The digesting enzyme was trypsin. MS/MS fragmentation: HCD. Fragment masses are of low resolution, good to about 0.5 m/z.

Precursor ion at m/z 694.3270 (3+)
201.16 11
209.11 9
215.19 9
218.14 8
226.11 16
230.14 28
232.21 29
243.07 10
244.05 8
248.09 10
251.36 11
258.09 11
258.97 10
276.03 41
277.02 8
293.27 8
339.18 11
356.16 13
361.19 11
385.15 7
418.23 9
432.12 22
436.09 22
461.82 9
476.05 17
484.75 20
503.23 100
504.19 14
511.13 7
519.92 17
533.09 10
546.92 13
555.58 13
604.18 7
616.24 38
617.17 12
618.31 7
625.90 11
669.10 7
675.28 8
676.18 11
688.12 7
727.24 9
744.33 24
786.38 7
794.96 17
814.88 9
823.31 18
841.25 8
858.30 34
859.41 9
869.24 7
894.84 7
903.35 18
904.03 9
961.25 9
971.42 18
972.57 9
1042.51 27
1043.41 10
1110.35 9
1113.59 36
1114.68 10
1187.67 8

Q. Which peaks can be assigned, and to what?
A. y2 232.21; a2 248.09; b2-H2O 258.09; b2 276.03; y3 361.19; y4 432.12; b3 436.09; b8^2 484.75; y5 503.23; y5 isotope 504.19; b9-H2O^2 511.13; b10-H2O^2 546.92; b10^2 555.58; y6 616.24; y6 isotope 617.17; y12^2 625.90; b12^2 669.10; y7 744.33; y15^2 794.96; y16^2 823.31; y8 858.30; y8 isotope 859.41; y17^2 903.35; y18^2 961.25; y9 971.42; y9 isotope 972.57; y10 1042.51; y10 isotope 1043.41; b10 1110.35; y11 1113.59; y11 isotope 1114.68

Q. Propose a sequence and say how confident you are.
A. C(+57.02)DC(+57.02)GPQLHAALNQIAAEGR
Assignment confidence: 0.99